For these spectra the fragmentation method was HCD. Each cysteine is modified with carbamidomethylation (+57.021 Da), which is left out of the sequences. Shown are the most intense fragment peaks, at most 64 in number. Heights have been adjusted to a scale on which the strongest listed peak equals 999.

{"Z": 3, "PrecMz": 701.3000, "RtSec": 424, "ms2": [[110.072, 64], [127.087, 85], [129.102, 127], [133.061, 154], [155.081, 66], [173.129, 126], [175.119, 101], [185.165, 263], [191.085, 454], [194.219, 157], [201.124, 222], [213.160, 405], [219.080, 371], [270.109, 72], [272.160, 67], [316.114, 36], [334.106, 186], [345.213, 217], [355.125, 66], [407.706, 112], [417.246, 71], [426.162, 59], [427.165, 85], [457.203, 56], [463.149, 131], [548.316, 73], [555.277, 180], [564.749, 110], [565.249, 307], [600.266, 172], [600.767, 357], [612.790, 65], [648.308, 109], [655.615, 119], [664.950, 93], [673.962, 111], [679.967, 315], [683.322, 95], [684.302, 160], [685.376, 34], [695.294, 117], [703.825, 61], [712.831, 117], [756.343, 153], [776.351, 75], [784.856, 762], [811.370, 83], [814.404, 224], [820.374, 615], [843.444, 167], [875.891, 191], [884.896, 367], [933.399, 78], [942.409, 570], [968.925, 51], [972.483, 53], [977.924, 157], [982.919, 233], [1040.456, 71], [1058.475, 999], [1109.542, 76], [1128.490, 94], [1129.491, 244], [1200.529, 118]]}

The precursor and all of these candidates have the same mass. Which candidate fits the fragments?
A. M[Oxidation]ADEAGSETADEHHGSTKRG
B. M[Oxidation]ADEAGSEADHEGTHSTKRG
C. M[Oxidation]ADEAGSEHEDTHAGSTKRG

Answer: B
Totals of matched b and y ions: 12 for A, 18 for B and 12 for C.

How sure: near certain
Fragment assignments:
y15++	784.856
y16++	820.374
y18++	942.409
a2	191.085
b2	219.080
y17++	884.896
p-CH4SO+++	679.967
y17-H2O++	875.891
b3	334.106
y10++	555.277
y8	843.444
y19++	977.924
y14++	756.343
b4	463.149
y13++	712.831
p-H2O+++	695.294
y12++	648.308
y16-H2O++	811.370
y18-H2O++	933.399
y10	1109.542
y15-NH3++	776.351
y5	548.316
b3-CH4SO	270.109
b2-CH4SO	155.081
y11++	612.790
immonium H	110.072
y13-H2O++	703.825
y9	972.483
y19-H2O++	968.925
int ADE	316.114
y6	685.376